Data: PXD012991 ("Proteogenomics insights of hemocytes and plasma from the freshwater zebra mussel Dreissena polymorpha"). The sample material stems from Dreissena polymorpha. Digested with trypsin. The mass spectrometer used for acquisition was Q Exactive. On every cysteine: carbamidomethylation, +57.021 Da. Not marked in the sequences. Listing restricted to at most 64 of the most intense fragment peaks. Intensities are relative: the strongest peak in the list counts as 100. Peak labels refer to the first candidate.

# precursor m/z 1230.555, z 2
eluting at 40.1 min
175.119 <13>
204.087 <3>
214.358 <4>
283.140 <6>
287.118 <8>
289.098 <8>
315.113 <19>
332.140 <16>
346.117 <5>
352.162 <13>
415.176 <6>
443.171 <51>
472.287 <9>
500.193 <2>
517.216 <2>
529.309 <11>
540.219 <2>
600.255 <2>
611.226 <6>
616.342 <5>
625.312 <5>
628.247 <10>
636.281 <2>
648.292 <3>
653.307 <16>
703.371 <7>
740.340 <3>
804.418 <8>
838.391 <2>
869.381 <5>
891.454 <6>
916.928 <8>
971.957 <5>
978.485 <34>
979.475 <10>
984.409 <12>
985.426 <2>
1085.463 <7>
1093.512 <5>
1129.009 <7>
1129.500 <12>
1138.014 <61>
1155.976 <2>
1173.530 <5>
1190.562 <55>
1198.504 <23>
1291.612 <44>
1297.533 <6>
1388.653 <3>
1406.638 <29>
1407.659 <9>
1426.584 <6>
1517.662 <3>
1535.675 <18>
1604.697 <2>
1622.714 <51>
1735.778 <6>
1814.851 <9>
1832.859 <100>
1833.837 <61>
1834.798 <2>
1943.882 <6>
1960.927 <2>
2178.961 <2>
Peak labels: 175.119 y(1)+, 283.140 b(3)+, 289.098 int(CQ), 315.113 int(PGC), 346.117 int(GCQ), 443.171 int(PGCQ), 472.287 y(4)+, 500.193 b(5)+, 529.309 y(5)+, 600.255 a(6)+, 611.226 b(6)-NH3+, 616.342 y(6)+, 628.247 b(6)+, 653.307 int(PGCQPI), 703.371 y(7)+, 804.418 y(8)+, 838.391 b(8)+, 891.454 y(9)+, 916.928 y(18)++, 971.957 y(19)-H2O++, 978.485 y(10)+, 1093.512 y(11)+, 1129.009 y(22)-H2O++, 1129.500 y(22)-NH3++, 1138.014 y(22)++, 1173.530 y(23)++, 1190.562 y(12)+, 1291.612 y(13)+, 1406.638 y(14)+, 1517.662 y(15)-H2O+, 1535.675 y(15)+, 1604.697 y(16)-H2O+, 1622.714 y(16)+, 1814.851 y(18)-H2O+, 1832.859 y(18)+, 1943.882 y(19)-NH3+
Peptide: NAPGCQPISEDTPDSSTSSGPTVR (99%)
Modifications: only the fixed ones | Elemental formula: C98H158N30O42S | Theoretical neutral mass: 2459.0871 Da | Backbone bonds with an ion: 19 of 23 | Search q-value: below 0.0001 | Residues the ladder does not order: G4-C5, P7-I8, P21-V23